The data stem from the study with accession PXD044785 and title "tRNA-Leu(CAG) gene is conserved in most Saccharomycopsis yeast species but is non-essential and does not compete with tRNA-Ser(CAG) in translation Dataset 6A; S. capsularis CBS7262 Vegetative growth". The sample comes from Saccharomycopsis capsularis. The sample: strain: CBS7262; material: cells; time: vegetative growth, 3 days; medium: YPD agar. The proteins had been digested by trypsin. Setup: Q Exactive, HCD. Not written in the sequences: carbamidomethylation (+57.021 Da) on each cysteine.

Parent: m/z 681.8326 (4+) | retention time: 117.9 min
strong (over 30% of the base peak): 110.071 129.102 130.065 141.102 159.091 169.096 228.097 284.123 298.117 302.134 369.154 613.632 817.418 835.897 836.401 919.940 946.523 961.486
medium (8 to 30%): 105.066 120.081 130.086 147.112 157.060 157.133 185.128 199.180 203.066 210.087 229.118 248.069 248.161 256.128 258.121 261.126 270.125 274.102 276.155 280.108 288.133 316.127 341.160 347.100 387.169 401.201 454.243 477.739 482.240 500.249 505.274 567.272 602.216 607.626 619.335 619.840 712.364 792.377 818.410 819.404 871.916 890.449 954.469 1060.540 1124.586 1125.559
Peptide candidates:
  EWALIDGTPASCADIGIHHLYQEK (confidence 99%)
Formula: C121H182N32O38S
Theoretical neutral mass: 2723.3014 Da
Precursor error: -0.0 ppm
Bonds covered: 14 of 23
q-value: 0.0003
From protein: Survival protein SurE-like phosphatase/nucleotidase domain-containing protein (DASC09_035980, A0AAV5QN06)
Protein positions: 88-111
Annotated peaks:
y1 147.112
y2 276.155
y4 567.272
y6 817.418
y7 954.469
y7(2+) 477.739
y9 1124.586
y10(2+) 619.335
y12(2+) 712.364
y13(2+) 792.377
y14(2+) 835.897
y16(2+) 919.940
y16(3+) 613.632
b2 316.127
b3 387.169
b4 500.249
y1-H2O 129.102
y1-NH3 130.086
y2-NH3(2+) 130.065
b2-H2O 298.117
b3-H2O 369.154
b4-H2O 482.240
a2 288.133
int GTP 256.128
int DGT 274.102
int CAD 347.100
int PASCAD 602.216
imm(H) 110.071
imm(W) 159.091
y10(2+) M+1 619.840
y14(2+) M+1 836.401